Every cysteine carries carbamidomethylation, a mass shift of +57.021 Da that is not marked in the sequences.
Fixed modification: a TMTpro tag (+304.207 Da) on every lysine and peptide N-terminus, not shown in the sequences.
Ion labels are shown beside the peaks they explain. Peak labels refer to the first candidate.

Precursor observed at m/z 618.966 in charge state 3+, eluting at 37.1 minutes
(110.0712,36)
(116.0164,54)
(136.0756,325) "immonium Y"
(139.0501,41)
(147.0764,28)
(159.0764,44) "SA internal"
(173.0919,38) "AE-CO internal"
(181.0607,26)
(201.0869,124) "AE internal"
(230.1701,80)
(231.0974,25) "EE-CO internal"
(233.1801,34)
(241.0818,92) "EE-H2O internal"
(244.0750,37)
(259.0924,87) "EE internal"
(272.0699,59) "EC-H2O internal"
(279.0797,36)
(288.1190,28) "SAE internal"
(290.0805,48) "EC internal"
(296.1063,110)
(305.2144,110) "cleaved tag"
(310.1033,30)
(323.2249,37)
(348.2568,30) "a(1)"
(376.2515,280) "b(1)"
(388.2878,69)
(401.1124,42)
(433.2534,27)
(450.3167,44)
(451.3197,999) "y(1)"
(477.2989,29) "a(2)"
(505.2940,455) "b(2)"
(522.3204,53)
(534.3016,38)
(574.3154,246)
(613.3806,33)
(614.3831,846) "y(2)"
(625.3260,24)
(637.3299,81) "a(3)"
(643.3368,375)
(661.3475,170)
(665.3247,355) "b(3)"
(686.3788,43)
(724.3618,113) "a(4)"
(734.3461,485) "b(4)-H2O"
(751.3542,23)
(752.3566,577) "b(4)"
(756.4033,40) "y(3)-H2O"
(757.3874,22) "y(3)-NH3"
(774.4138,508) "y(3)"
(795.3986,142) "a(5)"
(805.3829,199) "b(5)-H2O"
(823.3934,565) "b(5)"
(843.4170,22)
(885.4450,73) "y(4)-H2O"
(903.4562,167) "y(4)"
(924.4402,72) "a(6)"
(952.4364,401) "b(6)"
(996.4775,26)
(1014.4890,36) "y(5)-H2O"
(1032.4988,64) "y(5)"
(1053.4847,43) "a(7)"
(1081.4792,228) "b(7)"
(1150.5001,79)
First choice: AECSAEECYK (0.99)
PTMs: only the fixed ones
Backbone bonds with an ion: 9 of 9
From protein: NADP-dependent malic enzyme (Me1, P13697)
Residues: 413-422
Neutral mass: 1853.876 Da

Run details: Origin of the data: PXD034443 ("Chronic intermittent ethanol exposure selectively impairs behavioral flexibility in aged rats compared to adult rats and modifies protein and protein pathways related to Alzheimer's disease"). The sample originates from Rattus norvegicus. Conditions of this sample: material: hippocampus; time: young adult (8 weeks old at start); tmt mix: ethanol gavage and water gavage rats; fraction: 13. The peptides result from digestion with trypsin. Run on Q Exactive HF.